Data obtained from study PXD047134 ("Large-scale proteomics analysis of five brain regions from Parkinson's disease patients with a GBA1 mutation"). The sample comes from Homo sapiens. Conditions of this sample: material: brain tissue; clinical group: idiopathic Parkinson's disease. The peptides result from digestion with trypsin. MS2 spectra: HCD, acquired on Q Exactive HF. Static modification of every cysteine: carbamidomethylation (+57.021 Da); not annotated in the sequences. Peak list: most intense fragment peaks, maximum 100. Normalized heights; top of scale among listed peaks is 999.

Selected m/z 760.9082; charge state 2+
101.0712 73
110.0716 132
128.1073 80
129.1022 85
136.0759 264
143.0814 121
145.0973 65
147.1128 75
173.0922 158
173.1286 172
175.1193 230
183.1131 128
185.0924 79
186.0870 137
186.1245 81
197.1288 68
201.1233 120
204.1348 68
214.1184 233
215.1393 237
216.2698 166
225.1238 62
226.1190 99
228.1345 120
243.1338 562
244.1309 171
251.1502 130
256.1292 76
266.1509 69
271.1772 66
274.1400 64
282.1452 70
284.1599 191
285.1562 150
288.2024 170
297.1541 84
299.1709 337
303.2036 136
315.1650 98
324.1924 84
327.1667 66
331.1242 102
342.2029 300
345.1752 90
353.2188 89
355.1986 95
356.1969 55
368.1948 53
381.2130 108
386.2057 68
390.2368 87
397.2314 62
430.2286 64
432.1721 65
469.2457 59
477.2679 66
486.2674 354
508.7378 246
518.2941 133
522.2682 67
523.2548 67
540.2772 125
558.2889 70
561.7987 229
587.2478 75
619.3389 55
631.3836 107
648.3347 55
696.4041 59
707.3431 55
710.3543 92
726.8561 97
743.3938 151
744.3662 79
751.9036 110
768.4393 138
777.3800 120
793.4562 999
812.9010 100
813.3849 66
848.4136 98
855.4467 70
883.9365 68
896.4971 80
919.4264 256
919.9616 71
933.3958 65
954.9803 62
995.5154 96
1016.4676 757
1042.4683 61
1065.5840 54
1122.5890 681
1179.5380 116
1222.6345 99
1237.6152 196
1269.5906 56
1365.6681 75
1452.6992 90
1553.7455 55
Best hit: QGIVQSDPPIPVDR [0.99]
PTMs: none
Chemical formula: C66H109N19O22
Calculated monoisotopic mass: 1519.7995 Da
Precursor mass error: +1.6 ppm
Matched intensity: 23%
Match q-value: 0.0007
Source protein: ADP-ribosylation factor-binding protein GGA3 (GGA3, Q9NZ52)
Location: 141-154
Observed mass: 1519.802 Da
Order taken from the database: Q1-G2, V4-Q5, S6-D7, P9-I10, P11-D13
Fragment annotation:
175.1193 → y1+ +R
486.2674 → y4+ +PVD
696.4041 → y6+ +PI
793.4562 → y7+ +P
397.2314 → y7++
995.5154 → y9+ +SD
1222.6345 → y11+ +VQ
186.0870 → b2+ +QG
299.1709 → b3+ +I
282.1452 → b3-NH3+
381.2130 → b4-NH3+
101.0712 → a1+
271.1772 → a3+
751.9036 → parent-H2O++
297.1541 → int(VQS-H2O)
315.1650 → int(VQS)
331.1242 → int(QSD)
Probable co-eluting peptide: VTTAAAAAATSQDPEQHLTELR (3+), giving b2+ 201.1233, y2+ 288.2024, y4+ 518.2941, y6+ 768.4393, y7+ 896.4971, y9+ 1122.5890, y10+ 1237.6152, y11+ 1365.6681, y12+ 1452.6992, y13+ 1553.7455